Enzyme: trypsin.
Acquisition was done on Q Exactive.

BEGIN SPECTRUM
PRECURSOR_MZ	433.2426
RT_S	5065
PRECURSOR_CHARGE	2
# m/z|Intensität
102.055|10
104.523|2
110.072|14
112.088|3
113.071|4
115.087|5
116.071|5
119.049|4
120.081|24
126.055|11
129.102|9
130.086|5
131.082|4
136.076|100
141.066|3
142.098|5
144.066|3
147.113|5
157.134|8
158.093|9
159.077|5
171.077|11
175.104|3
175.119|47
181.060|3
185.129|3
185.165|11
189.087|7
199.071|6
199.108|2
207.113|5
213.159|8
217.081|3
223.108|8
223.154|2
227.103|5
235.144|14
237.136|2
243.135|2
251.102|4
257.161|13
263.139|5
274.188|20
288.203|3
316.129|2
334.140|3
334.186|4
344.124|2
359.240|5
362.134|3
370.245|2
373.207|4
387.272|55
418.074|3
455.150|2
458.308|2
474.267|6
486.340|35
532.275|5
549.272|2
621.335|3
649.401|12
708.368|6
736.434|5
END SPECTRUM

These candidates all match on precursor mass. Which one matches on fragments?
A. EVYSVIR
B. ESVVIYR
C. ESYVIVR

Option C.

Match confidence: 0.99
Marked peaks:
102.055  a1
112.088  imm R-NH3
136.076  imm Y
158.093  y1-NH3
175.119  y1
185.165  int. VI-CO
189.087  a2
199.071  b2-H2O
213.159  int. VI
217.081  b2
223.108  int. SY-CO
235.144  int. YV-CO
251.102  int. SY
257.161  y2-NH3
263.139  int. YV
274.188  y2
362.134  b3-H2O
370.245  y3-NH3
387.272  y3
486.340  y4
649.401  y5
736.434  y6